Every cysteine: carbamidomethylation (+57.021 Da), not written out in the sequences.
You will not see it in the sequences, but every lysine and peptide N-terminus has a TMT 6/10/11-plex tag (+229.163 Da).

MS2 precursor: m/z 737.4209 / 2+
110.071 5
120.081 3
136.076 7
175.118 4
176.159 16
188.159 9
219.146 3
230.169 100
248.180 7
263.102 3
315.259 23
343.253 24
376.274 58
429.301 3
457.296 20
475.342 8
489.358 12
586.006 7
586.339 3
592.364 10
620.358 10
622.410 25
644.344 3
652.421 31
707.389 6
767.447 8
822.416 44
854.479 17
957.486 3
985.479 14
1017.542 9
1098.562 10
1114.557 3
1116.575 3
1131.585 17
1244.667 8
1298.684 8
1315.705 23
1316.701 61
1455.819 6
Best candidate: LNYSDYLK (near certain, 99%)
Modified residues: only the fixed ones
Calculated mass: 1472.8281 Da
Matched intensity: 68%
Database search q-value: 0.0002
Protein: tryptophan 2,3-dioxygenase (NEMVEDRAFT_v1g157887, A7RFF0)
Position in protein: 23-30
Observed mass: 1472.827 Da
Ion assignments:
- immonium Y, 136.076
- tag ion, 230.169
- a1, 315.259
- b1, 343.253
- y1, 376.274
- a2, 429.301
- b2, 457.296
- y2, 489.358
- a3, 592.364
- b3, 620.358
- y3, 652.421
- b4, 707.389
- y4, 767.447
- b5, 822.416
- y5, 854.479
- a6, 957.486
- b6, 985.479
- y6, 1017.542
- b7, 1098.562
- y7-NH3, 1114.557
- y7, 1131.585

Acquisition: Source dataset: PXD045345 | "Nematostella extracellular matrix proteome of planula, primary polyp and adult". This one is from Nematostella vectensis. Sample conditions: material: decellularized mesoglea (extracellular matrix). Peptides were produced with trypsin as the protease. Note that the instrument was Q Exactive.